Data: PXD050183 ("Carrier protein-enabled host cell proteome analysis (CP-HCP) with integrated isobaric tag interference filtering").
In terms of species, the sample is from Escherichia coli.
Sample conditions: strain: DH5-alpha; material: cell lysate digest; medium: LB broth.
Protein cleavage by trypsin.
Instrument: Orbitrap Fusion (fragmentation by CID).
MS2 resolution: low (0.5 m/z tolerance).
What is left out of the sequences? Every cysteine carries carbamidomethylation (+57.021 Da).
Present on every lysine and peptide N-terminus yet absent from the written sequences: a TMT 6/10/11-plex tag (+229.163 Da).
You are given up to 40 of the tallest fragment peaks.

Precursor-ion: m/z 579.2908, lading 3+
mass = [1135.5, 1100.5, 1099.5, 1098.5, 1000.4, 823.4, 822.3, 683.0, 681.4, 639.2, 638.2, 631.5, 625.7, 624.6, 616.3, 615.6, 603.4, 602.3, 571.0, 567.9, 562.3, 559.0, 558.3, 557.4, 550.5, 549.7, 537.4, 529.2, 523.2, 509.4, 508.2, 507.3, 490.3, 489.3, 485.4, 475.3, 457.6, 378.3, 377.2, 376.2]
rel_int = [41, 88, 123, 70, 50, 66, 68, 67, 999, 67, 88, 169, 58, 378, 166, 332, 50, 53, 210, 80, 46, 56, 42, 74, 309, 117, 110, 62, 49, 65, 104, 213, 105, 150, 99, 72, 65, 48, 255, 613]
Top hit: TNDDFFEMMK [good]
Modifications: only the fixed ones
Calculated monoisotopic mass: 1734.8363 Da
Precursor mass error: +8.2 ppm
Backbone bonds with an ion: 5 of 9
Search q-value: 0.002
Protein match: Transcription termination factor Rho (rho, P0AG32)
Residues: 408-417
Protein's organism: Escherichia coli
Ions assigned: 376.2 [y_1] | 457.6 [y_5(2+)] | 485.4 [b_6(2+)] | 489.3 [y_2-H2O] | 507.3 [y_2] | 549.7 [b_7(2+)] | 615.6 [b_8(2+)] | 638.2 [y_3] | 822.3 [b_5] | 1098.5 [b_7]